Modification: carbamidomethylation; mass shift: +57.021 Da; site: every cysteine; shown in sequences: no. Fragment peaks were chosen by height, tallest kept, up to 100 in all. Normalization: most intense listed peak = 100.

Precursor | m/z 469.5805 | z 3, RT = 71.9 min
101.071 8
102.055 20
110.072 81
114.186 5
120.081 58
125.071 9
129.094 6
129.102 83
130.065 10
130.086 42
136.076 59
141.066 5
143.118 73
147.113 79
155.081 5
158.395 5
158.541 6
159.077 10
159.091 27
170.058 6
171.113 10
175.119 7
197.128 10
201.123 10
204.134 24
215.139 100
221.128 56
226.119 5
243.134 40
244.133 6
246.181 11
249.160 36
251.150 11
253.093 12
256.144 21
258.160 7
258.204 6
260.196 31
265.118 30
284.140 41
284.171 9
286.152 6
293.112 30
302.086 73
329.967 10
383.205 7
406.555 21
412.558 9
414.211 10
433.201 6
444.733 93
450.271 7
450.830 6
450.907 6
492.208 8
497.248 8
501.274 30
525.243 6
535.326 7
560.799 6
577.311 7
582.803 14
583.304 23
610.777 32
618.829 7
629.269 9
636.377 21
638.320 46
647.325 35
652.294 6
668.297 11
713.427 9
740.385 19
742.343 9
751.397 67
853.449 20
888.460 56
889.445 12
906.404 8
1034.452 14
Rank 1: LEYLHDTFQIK
Assignment confidence: near certain
Modified residues: none | Chemical formula: C66H99N15O19 | Theoretical neutral mass: 1405.7242 Da | Explained intensity: 58% | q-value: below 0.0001 | Order taken from the database: F8-Q9
Fragment annotation:
147.11,y1
260.20,y2
535.33,y4
636.38,y5
751.40,y6
888.46,y7
444.73,y7(2+)
501.27,y8(2+)
582.80,y9(2+)
647.33,y10(2+)
243.13,b2
129.10,y1-H2O
130.09,y1-NH3
638.32,b5-H2O
215.14,a2
251.15,int(LH)
253.09,int(HD)
265.12,int(EY-CO)
293.11,int(EY)
414.21,int(YLH)
492.21,int(DTFQ)
101.07,Imm-Q
102.06,Imm-E
110.07,Imm-H
120.08,Imm-F
136.08,Imm-Y

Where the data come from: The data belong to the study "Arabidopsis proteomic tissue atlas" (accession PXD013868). The analysed material came from Arabidopsis thaliana. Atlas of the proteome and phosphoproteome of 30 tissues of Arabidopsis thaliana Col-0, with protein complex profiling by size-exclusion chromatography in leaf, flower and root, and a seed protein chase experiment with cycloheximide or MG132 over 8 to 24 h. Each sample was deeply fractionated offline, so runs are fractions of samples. Experimental condition: strain: Columbia-0; genotype: wild type. The peptides result from digestion with trypsin. Mass spectrometer Q Exactive HF, fragmentation HCD.